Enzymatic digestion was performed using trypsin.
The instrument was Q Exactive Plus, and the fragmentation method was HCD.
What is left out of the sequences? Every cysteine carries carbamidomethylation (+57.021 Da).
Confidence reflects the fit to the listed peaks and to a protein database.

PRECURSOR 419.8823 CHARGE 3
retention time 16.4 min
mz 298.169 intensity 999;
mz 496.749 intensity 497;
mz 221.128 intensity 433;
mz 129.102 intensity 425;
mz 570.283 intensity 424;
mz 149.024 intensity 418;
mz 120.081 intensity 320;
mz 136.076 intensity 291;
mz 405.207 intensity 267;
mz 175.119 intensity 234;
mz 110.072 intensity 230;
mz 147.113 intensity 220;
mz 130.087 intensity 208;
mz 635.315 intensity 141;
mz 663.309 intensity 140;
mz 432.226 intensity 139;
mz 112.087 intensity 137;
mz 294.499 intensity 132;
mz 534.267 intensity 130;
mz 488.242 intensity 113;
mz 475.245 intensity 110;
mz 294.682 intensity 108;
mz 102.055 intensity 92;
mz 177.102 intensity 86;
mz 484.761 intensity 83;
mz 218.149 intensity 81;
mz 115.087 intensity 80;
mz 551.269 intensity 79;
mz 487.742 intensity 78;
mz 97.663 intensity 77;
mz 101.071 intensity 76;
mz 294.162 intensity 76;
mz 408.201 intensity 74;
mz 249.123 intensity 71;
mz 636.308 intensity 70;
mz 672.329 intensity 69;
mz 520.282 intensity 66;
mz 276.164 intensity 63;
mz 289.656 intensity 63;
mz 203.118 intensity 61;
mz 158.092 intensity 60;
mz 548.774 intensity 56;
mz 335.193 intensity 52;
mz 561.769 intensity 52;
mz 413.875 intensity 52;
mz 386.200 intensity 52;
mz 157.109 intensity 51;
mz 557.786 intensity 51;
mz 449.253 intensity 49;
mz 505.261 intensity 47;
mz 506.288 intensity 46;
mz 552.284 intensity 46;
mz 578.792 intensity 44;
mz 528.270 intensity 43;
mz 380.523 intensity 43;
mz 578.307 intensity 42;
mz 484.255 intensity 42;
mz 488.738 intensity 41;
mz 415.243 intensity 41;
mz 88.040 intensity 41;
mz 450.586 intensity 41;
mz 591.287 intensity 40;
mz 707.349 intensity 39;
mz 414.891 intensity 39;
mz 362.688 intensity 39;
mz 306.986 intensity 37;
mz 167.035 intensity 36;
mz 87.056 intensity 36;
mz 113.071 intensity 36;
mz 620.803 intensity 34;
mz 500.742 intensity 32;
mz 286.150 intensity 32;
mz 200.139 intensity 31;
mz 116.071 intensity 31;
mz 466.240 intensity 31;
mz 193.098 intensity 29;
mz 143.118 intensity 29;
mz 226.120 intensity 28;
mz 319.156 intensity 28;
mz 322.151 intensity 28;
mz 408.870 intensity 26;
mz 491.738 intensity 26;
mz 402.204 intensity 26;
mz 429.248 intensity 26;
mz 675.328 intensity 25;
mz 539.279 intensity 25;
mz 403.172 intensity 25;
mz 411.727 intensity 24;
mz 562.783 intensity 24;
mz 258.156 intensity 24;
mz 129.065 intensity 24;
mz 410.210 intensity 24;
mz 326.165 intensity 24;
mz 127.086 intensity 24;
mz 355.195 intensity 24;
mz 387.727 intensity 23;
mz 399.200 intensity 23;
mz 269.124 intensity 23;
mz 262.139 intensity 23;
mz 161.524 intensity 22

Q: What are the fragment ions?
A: {"y1 +R": 175.12, "y2 +T": 276.16, "y4 2+ +YR": 298.17, "y5 2+ +E": 362.69, "y6 3+ +R": 294.16, "y7 2+ +E": 505.26, "y8 2+ +F": 578.79, "y8 3+": 386.20, "b2 +TF": 249.12, "b4 +ER": 534.27, "b5 +E": 663.31, "b7 2+ +YR": 491.74, "y1-H2O": 157.11, "y1-NH3": 158.09, "y2-H2O": 258.16, "y3-NH3": 415.24, "y4-NH3": 578.31, "y4-NH3 2+": 289.66, "y5-NH3": 707.35, "y6-NH3 2+": 432.23, "y7-NH3 2+": 496.75, "y8-NH3 2+": 570.28, "a2": 221.13, "a5": 635.32, "precursor-H2O 3+": 413.88, "internal ER": 286.15, "immonium E": 102.06, "immonium R-NH3": 112.09, "immonium F": 120.08, "immonium Y": 136.08}

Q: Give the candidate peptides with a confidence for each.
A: TFEREYRTR
Match probability: 0.98